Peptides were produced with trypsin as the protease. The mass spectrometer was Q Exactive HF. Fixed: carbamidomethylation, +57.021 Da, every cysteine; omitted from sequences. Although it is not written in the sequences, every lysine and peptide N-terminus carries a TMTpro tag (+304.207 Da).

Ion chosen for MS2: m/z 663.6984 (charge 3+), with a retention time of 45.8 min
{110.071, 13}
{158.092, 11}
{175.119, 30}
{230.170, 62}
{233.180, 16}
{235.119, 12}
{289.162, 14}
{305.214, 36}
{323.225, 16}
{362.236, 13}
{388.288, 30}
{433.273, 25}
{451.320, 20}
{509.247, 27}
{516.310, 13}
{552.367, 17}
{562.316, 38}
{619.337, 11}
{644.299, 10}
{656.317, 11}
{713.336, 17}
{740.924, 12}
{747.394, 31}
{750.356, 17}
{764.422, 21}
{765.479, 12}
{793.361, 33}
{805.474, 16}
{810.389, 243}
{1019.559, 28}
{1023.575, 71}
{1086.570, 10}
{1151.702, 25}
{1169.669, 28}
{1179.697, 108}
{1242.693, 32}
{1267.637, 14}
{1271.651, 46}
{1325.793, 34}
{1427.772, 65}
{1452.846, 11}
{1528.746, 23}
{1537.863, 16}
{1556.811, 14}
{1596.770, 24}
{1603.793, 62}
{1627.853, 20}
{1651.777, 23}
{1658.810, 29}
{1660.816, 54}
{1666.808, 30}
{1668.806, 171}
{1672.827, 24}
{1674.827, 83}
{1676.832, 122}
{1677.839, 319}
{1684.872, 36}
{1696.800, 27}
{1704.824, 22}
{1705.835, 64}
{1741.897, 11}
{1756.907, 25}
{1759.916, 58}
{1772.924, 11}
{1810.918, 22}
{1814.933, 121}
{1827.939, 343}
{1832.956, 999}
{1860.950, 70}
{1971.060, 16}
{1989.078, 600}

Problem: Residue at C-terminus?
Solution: R, that is, arginine.

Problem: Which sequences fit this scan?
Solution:
1. GAEGQKPGFGYGGR, very strong, 99%

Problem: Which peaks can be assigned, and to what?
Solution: 158.09 y1-NH3+, 175.12 y1+, 289.16 y3+, 305.21 tag ion, 362.24 b1+, 433.27 b2+, 509.25 y5+, 562.32 b3+, 619.34 b4+, 656.32 y6+, 713.34 y7+, 740.92 b9++, 747.39 b5+, 793.36 y8-NH3+, 810.39 y8+, 1151.70 a6+, 1179.70 b6+, 1242.69 y9+, 1427.77 y11+, 1537.86 b10+, 1556.81 y12+, 1627.85 y13+, 1989.08 parent+

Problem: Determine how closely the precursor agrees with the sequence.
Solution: The deviation from the calculated m/z of 663.6981 is +0.4 ppm.

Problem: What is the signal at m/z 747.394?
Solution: At m/z 747.394 the ion is b5+, which denotes the first 5 residues (GAEGQ), charge 1+.

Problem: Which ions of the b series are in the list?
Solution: b1, b2, b3, b4, b5, b6, b9 and b10.